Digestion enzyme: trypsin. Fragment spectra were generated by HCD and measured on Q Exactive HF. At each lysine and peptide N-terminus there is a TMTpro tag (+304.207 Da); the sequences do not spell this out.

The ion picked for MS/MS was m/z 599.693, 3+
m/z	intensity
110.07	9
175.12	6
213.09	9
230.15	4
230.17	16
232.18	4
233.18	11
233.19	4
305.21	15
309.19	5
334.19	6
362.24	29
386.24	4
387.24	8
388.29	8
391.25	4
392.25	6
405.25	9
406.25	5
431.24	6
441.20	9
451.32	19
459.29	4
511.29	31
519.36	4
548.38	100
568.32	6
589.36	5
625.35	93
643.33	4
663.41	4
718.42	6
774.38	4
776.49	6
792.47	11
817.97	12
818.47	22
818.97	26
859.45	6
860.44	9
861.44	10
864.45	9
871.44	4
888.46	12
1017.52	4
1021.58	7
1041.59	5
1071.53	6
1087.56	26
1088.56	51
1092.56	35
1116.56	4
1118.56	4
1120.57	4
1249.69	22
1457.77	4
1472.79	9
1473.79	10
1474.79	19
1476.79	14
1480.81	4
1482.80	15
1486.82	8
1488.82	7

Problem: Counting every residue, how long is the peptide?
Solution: 11 residues.

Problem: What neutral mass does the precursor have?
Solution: Neutral mass = 3 × (m/z − 1.00728) = 1796.057 Da.

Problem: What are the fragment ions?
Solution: 451.32 is y1, 548.38 is y2, 663.41 is y3, 776.49 is y4, 718.42 is y10^2, 362.24 is b1, 459.29 is b2, 405.25 is b5^2, 1021.58 is b7, 511.29 is b7^2, 1249.69 is b9, 625.35 is b9^2, 792.47 is b5-NH3, 213.09 is int(PD), 441.20 is int(PDLD), 305.21 is whole tag

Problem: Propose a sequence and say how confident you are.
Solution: GPPPRPDLDPK
P(correct): 0.99
Competing matches: none

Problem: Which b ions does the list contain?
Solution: b1, b2, b5, b7 and b9.

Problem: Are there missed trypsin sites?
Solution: None.

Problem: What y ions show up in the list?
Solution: y1, y2, y3, y4 and y10.